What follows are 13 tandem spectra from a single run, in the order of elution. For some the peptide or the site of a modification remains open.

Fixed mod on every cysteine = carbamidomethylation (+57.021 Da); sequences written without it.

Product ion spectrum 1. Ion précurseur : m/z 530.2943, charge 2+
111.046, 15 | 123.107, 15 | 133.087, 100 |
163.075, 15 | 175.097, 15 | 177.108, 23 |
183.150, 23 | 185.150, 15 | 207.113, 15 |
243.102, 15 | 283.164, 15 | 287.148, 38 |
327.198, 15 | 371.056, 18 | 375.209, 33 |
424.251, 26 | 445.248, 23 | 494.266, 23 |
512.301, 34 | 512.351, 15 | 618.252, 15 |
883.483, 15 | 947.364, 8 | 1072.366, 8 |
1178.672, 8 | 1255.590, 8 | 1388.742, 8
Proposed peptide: no confident match

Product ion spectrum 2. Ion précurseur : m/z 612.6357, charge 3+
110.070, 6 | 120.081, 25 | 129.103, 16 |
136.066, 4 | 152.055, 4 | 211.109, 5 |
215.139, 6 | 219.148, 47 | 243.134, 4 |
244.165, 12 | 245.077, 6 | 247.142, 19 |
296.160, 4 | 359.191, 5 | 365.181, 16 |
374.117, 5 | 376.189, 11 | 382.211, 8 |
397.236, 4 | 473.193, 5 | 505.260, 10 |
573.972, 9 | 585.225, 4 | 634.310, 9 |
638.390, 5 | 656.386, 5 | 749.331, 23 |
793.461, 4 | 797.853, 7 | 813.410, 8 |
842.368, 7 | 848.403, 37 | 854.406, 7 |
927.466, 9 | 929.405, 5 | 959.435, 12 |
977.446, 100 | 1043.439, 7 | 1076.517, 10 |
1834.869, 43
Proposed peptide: KLEIATHNSGS[+79.9663]LSSSPK (very low, 35%) / KLEIATHNSGSLSSS[+79.9663]PK (very low, 30%) / KLEIATHNSGSLS[+79.9663]SSPK (very low, 10%) / KLEIATHNSGSLSS[+79.9663]SPK (very low, 10%)
Peak annotations under the best match: 110.070 Imm-H, 129.103 y1-H2O+, 244.165 y2+, 397.236 b7++, 505.260 y5+, 638.390 b6-H2O+, 656.386 b6+, 793.461 b7+, 797.853 y15++, 842.368 y8+, 854.406 y16++, 929.405 y9+, 1043.439 y10+

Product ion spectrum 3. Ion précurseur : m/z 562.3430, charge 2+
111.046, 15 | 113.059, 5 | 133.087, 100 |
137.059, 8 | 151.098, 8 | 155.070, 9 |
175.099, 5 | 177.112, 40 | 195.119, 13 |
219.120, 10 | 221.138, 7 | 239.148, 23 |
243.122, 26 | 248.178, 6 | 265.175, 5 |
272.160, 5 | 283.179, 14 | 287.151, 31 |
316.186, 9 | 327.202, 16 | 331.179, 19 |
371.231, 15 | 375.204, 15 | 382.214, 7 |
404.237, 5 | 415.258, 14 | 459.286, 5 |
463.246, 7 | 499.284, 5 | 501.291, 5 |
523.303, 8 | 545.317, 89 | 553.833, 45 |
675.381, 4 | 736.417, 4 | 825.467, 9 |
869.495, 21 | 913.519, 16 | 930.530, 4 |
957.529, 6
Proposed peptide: no confident match

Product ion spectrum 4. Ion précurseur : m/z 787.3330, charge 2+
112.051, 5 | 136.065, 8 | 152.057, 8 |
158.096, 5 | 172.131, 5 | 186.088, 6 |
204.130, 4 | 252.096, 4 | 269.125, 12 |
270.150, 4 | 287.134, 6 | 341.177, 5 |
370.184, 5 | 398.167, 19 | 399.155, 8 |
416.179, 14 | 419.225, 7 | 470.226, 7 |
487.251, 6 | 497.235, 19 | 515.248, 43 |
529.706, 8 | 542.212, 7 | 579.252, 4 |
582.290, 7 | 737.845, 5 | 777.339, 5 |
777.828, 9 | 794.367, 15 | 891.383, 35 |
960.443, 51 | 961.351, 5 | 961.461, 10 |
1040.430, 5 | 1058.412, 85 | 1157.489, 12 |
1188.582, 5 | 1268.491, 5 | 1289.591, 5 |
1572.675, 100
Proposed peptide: none found

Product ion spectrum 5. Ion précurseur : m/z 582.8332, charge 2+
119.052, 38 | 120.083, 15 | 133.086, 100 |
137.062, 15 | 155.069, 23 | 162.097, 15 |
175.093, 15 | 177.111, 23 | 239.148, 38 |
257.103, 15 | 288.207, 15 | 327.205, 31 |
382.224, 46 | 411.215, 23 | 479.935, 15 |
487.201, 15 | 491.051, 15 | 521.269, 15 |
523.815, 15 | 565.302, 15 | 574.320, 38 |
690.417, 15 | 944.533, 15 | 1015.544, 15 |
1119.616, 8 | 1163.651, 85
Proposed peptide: no confident match

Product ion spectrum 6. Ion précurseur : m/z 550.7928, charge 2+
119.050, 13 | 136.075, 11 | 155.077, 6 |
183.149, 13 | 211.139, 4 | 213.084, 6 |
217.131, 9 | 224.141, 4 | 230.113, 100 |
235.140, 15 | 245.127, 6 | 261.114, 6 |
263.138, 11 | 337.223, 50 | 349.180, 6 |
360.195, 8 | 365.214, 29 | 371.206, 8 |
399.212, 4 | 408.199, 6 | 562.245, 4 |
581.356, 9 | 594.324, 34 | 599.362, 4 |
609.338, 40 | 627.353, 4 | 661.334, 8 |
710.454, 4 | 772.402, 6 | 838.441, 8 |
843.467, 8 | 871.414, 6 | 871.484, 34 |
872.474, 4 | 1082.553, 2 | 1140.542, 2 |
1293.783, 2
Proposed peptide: no reliable match

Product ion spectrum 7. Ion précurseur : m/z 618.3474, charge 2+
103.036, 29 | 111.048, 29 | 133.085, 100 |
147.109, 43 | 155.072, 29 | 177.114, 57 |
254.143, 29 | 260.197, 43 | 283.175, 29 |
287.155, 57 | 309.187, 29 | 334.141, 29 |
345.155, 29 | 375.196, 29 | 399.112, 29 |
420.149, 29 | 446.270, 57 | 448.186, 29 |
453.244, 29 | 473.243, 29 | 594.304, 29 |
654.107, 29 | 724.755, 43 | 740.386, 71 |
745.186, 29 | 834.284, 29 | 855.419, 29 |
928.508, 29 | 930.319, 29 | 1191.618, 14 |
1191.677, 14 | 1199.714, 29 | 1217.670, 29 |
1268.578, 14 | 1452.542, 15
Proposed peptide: no confident match

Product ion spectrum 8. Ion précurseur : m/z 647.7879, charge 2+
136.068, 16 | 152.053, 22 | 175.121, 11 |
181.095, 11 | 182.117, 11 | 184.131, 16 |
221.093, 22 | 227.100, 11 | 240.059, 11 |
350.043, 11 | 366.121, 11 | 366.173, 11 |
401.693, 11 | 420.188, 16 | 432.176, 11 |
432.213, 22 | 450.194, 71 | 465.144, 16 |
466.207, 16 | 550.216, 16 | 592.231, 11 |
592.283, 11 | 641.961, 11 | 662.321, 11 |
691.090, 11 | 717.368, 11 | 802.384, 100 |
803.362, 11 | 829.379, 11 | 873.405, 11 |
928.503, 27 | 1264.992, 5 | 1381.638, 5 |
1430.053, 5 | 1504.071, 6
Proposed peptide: none found

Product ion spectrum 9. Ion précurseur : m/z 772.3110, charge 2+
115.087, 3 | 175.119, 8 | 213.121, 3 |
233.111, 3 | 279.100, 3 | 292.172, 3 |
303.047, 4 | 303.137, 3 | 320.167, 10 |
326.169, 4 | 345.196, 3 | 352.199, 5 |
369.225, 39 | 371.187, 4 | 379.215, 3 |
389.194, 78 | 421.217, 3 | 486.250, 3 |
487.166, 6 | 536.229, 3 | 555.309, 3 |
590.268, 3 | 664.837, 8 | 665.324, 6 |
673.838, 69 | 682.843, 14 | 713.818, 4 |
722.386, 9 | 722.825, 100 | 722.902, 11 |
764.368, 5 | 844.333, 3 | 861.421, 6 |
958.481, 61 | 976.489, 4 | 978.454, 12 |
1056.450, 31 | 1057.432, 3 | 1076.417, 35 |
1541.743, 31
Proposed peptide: unidentified

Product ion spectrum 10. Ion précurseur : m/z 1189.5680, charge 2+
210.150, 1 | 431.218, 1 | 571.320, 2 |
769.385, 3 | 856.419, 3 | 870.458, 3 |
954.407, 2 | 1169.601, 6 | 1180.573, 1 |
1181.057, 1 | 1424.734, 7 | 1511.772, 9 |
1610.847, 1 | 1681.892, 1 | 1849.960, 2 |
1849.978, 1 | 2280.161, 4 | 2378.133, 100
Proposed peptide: S[+79.9663]LTM[+15.9949]PAAVSPGTPTTPTTPTTPR (moderate, 75%) / SLT[+79.9663]M[+15.9949]PAAVSPGTPTTPTTPTTPR (very low, 15%)
Peak annotations under the best match: 571.320 y5+, 769.385 b8-H3PO4+, 856.419 b9-H3PO4+, 870.458 y8+, 954.407 b9+, 1169.601 y11+, 1180.573 prec-H2O++, 1181.057 prec-NH3++, 1424.734 y14+, 1511.772 y15+, 1610.847 y16+, 1681.892 y17+, 1849.960 y19+, 2378.133 prec+

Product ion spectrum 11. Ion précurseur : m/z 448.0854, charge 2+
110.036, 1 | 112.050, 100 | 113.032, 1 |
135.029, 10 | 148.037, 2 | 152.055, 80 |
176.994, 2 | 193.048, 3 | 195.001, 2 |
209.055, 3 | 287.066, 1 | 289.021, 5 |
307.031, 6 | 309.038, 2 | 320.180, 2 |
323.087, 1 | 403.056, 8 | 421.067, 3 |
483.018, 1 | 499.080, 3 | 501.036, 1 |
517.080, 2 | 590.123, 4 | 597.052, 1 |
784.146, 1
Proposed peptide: unassigned

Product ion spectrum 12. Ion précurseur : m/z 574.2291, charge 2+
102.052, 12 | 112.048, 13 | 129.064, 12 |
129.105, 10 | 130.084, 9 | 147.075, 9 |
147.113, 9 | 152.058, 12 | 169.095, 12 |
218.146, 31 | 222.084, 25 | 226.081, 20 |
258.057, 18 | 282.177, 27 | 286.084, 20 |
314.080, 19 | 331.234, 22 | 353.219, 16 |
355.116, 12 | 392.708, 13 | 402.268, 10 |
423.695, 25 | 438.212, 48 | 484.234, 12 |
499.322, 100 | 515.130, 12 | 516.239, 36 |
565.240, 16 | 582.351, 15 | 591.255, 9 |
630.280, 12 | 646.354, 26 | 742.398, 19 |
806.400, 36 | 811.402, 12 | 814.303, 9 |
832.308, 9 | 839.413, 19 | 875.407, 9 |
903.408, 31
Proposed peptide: SSS[+79.9663]CM[+15.9949]PALAK (low, 55%) / SS[+79.9663]SCM[+15.9949]PALAK (very low, 25%) / S[+79.9663]SSCM[+15.9949]PALAK (very low, 20%)
Peak annotations under the best match: 130.084 y1-NH3+, 147.075 a2+, 147.113 y1+, 169.095 internal-PA, 218.146 y2+, 314.080 a3+, 331.234 y3+, 353.219 internal-PALA, 402.268 y4+, 438.212 y8-H3PO4++, 499.322 y5+, 646.354 y6+, 806.400 y7+, 875.407 y8-H3PO4+

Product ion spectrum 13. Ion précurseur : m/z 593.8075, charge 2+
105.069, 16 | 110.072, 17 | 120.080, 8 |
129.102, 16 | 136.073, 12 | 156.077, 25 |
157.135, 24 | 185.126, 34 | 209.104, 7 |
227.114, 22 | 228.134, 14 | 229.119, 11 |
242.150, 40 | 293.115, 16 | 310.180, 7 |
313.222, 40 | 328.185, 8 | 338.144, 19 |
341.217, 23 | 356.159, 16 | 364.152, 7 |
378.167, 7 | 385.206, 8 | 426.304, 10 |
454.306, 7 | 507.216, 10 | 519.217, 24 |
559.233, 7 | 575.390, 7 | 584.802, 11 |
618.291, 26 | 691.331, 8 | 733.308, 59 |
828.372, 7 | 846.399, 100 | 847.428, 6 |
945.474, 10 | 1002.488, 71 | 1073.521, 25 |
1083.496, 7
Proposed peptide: no reliable match

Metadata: In terms of species, the sample is from Arabidopsis thaliana. The study examines how the Raf-like kinases Raf36 and Raf22, which act downstream of SnRK2 kinases, shape abscisic acid (ABA) signalling in Arabidopsis. Phosphoproteomes of wild-type and raf22raf36-1 double mutant plants were compared to find proteins phosphorylated downstream of these kinases. Cleavage enzyme: trypsin. Instrument | TripleTOF 5600.